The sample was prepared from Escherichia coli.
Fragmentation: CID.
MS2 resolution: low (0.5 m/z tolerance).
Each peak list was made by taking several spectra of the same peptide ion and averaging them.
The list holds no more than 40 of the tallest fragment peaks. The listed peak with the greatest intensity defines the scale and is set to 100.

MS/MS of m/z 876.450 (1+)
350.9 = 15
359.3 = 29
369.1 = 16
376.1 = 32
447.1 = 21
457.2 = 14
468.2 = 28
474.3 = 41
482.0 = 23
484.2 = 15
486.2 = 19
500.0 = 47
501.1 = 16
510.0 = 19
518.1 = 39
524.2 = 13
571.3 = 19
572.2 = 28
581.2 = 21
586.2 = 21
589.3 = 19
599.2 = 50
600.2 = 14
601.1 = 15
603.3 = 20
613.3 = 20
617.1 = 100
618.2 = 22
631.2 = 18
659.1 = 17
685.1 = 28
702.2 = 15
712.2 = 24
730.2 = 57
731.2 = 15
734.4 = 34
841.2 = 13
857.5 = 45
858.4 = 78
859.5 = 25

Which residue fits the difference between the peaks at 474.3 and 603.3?
The observed gap, 129.0, agrees with the residue mass of glutamate (E), 129.0.

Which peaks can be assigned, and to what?
y3 = 359.3, y4 = 474.3, y5 = 603.3, y6 = 734.4, b5 = 518.1, b6 = 617.1, b7 = 730.2, b5-H2O = 500.0, b6-H2O = 599.2, b7-H2O = 712.2, a6 = 589.3, prec-H2O = 858.4, b5-H2O iso1 = 501.1, b6-H2O iso1 = 600.2, b6 iso1 = 618.2, b7 iso1 = 731.2

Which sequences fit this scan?
AAMEDVLK (99%)